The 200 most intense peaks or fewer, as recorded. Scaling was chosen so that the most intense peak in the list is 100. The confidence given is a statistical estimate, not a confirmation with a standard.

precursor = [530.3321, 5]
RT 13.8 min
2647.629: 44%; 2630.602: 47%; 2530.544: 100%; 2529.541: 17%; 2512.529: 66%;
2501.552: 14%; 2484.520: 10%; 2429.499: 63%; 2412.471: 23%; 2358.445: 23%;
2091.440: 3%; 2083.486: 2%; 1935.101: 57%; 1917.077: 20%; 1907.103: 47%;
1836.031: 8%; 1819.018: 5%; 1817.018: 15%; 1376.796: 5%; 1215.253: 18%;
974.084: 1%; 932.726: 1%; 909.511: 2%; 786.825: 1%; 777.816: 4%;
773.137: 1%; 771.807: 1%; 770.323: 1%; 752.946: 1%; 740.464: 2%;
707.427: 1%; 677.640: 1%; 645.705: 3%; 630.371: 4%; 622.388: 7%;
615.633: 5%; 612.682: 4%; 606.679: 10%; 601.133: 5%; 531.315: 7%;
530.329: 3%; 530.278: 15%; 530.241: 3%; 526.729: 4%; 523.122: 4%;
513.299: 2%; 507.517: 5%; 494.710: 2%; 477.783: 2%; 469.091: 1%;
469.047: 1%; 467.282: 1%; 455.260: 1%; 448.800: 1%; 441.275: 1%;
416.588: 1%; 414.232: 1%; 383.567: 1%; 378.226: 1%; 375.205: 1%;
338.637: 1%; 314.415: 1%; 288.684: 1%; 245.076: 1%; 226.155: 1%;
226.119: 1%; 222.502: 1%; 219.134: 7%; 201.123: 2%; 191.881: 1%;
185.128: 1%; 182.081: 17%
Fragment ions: {"219.134": "y2", "288.684": "b4++", "467.282": "b8++", "383.567": "b10+++", "416.588": "b11+++", "1376.796": "b12", "752.946": "b13++", "2358.445": "b20", "786.825": "b20+++", "2429.499": "b21", "1215.253": "b21++", "2530.544": "b22", "201.123": "y2-H2O", "2412.471": "b21-NH3", "2512.529": "b22-H2O", "526.729": "prec-H2O^5", "530.329": "prec^5", "2647.629": "prec", "185.128": "internal LA"}
Best match: KRKYSAAKSKVEKKKKEKVLATV
Conf.: 0.90
Calculated mass: 2646.6272 Da
Precursor error: -1.2 ppm
Intensity explained: 50%
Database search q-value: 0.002
Protein match: Large ribosomal subunit protein eL6 (RPL6, Q02878)
Location: 70-92
Taxon: Homo sapiens
Order not fixed by the main ion series: K1-Y4, S5-K8, S9-K10, K14-L20

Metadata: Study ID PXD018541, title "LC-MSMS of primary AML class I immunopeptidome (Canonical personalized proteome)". Sample source (organism): Homo sapiens. Sample details: material: leukemic blasts; clinical group: acute myeloid leukemia; extract: MHC class I peptides. Note that the peptides were measured with no protease digestion. The data come from Q Exactive HF.